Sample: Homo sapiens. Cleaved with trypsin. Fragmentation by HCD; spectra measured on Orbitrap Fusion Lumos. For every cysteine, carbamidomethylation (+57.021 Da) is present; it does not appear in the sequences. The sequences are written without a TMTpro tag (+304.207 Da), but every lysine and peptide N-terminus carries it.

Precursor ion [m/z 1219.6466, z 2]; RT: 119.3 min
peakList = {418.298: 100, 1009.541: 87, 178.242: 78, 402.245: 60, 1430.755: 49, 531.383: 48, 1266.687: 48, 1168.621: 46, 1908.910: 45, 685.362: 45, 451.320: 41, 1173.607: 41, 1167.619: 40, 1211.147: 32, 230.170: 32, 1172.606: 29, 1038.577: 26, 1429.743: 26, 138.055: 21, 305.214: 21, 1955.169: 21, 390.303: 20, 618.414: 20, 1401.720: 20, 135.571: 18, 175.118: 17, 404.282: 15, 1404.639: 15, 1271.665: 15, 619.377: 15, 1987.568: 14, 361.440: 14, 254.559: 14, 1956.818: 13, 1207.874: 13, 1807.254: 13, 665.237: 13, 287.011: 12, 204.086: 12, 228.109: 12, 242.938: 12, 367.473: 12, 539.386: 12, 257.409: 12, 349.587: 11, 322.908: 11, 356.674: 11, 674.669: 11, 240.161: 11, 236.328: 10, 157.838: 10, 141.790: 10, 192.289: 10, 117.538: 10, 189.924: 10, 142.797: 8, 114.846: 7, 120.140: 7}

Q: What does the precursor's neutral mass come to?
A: The value is 2437.279 Da, the product of (m/z − 1.00728) and 2.

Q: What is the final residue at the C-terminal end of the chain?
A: It is arginine (R).

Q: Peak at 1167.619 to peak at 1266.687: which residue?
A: Gap of 99.068 observed, consistent with residue mass 99.068 for valine (V).

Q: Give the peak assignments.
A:
175.118,y1 +R
402.245,y3 +VQ
685.362,y6 +PAD
1009.541,y9 +PNL
1172.606,y10 +Y
1271.665,y11 +V
418.298,b1 +L
531.383,b2 +L
618.414,b3 +S
1038.577,b7
1167.619,b8 +E
1266.687,b9 +V
1429.743,b10 +Y
390.303,a1
305.214,whole tag
1168.621,b8 iso1
1173.607,y10 iso1

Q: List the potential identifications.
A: LLSSGFEEVYPNLPADVQR
Posterior probability: 99%
Alternatives: n/a

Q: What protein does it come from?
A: Ran-binding protein 6 (RANBP6, O60518), residues 77 to 95.

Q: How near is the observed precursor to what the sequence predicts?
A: Error -1.1 ppm vs. calculated m/z 1219.6480.

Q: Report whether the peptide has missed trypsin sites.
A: Missed cleavages: none.

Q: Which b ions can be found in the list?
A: b1, b2, b3, b7, b8, b9 and b10.